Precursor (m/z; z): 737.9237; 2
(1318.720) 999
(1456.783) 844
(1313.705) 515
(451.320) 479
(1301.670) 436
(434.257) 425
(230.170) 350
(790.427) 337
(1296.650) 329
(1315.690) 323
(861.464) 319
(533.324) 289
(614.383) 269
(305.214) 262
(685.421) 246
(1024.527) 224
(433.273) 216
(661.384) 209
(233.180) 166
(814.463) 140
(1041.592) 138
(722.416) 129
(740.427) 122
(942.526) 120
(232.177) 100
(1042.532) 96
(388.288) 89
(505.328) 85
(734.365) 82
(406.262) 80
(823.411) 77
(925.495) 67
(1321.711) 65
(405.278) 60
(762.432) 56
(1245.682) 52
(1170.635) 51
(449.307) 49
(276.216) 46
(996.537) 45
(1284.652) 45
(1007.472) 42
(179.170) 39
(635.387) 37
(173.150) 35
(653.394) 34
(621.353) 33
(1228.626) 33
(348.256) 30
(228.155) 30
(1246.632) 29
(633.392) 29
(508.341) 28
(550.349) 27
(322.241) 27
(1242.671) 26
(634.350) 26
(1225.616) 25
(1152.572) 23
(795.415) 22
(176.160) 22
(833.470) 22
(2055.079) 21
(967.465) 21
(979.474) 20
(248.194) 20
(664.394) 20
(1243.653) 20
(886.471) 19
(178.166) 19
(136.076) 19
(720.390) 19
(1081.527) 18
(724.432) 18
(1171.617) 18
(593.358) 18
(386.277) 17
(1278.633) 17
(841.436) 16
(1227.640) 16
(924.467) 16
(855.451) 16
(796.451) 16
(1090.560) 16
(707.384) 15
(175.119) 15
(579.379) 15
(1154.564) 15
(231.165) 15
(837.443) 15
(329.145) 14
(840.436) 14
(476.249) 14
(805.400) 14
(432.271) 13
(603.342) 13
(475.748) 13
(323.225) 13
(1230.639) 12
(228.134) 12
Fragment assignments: 136.076 Y immonium | 305.214 cleaved tag | 329.145 int(QEA) | 406.262 a1 | 434.257 b1 | 451.320 y1 | 505.328 a2 | 533.324 b2 | 614.383 y2 | 633.392 a3 | 661.384 b3 | 685.421 y3 | 762.432 a4 | 790.427 b4 | 796.451 y4-H2O | 814.463 y4 | 833.470 a5 | 861.464 b5 | 925.495 y5-NH3 | 942.526 y5 | 996.537 a6 | 1024.527 b6 | 1041.592 y6
First choice: (tmtpro)-EVQEAYK(tmtpro) (confidence 99%)
PTMs: a TMTpro tag on the N-terminus and a TMTpro tag on K7
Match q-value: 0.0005
Measured neutral mass: 1473.833 Da

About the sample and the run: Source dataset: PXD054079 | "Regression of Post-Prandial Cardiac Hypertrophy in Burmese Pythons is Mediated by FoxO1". This one is from Python bivittatus. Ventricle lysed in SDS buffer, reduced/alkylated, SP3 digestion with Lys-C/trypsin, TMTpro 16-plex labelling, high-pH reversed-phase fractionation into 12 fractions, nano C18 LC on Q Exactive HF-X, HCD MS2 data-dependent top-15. Enzymatic digestion was performed using trypsin. Measured on Q Exactive HF-X. Fragment m/z values are singly charged equivalents where a charge could be assigned, and as recorded otherwise.